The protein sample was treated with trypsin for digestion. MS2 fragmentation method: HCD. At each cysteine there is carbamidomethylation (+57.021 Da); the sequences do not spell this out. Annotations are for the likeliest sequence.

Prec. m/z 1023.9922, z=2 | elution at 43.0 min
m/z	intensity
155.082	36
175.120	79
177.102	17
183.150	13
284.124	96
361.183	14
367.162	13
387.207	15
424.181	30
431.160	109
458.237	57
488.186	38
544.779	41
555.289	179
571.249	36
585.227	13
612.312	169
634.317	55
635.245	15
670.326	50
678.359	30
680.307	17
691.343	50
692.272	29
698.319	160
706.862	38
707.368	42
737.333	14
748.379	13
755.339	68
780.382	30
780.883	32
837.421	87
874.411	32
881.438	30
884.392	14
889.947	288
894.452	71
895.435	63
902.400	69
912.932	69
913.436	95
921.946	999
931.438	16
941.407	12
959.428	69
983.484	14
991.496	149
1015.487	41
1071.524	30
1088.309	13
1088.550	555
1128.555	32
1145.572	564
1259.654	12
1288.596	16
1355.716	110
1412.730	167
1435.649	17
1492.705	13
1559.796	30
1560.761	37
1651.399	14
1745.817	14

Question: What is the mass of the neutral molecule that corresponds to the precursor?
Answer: 2045.970 Da [(m/z − 1.00728) × 2].

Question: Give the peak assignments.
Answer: 175.120 (y(1)+) | 361.183 (y(3)+) | 458.237 (y(4)+) | 555.289 (y(5)+) | 612.312 (y(6)+) | 837.421 (y(8)+) | 894.452 (y(9)+) | 991.496 (y(10)+) | 1088.550 (y(11)+) | 544.779 (y(11)++) | 1145.572 (y(12)+) | 1355.716 (y(14)+) | 678.359 (y(14)++) | 1412.730 (y(15)+) | 706.862 (y(15)++) | 780.382 (y(16)++) | 1745.817 (y(18)+) | 921.946 (y(19)++) | 635.245 (b(6)+) | 692.272 (b(7)+) | 902.400 (b(9)+) | 959.428 (b(10)+) | 1492.705 (b(16)+) | 1071.524 (y(11)-NH3+) | 1128.555 (y(12)-NH3+) | 889.947 (y(19)-CH4SO++) | 912.932 (y(19)-H2O++) | 913.436 (y(19)-NH3++) | 571.249 (b(6)-CH4SO+) | 884.392 (b(9)-H2O+) | 895.435 (b(10)-CH4SO+) | 177.102 (a(2)+) | 874.411 (a(9)+) | 931.438 (a(10)+) | 1015.487 (prec-NH3++) | 155.082 (internal PG) | 284.124 (internal PGE) | 431.160 (internal PGEM[Oxidation]) | 707.368 (y(15)++ 13C) | 780.883 (y(16)++ 13C)

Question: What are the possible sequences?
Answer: GFPGEM[Oxidation]GPIGPPGPQGPPGER
Posterior probability: 0.99